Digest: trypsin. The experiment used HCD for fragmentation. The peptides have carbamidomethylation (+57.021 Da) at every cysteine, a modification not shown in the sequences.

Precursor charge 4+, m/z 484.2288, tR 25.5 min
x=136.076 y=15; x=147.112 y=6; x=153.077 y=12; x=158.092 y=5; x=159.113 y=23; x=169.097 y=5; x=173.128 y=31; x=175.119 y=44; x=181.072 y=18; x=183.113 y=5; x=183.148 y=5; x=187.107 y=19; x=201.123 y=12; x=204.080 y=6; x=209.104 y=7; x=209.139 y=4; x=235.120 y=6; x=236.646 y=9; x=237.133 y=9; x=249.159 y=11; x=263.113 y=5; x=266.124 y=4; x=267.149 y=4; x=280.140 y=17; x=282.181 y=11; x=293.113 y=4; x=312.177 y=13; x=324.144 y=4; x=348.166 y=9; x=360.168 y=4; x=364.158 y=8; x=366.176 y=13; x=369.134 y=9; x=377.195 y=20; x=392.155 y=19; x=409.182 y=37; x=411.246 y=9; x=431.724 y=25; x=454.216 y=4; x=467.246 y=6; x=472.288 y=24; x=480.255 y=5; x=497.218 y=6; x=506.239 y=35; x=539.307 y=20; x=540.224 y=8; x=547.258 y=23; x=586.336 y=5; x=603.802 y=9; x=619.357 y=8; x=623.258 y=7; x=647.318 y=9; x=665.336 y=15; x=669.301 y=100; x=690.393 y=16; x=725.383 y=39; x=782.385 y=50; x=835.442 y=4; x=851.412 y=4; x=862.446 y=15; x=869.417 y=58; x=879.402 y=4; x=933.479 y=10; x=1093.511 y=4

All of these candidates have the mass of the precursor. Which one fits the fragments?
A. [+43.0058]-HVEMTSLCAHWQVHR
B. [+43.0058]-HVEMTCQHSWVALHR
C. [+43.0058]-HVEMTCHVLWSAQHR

Answer: A, [+43.0058]-HVEMTSLCAHWQVHR. The b and y ions that match come to 17 for A, 7 for B and 7 for C.

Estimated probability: 0.99
Annotated peaks:
- 153.08: a1
- 158.09: y1-NH3
- 175.12: y1
- 181.07: b1
- 280.14: b2
- 312.18: y2
- 369.13: internal-CAH
- 409.18: b3
- 411.25: y3
- 431.72: y6²⁺
- 467.25: y7²⁺
- 539.31: y4
- 540.22: b4
- 547.26: y8²⁺
- 603.80: y9²⁺
- 623.26: b5-H2O
- 647.32: y10²⁺
- 725.38: y5
- 862.45: y6
- 933.48: y7
- 1093.51: y8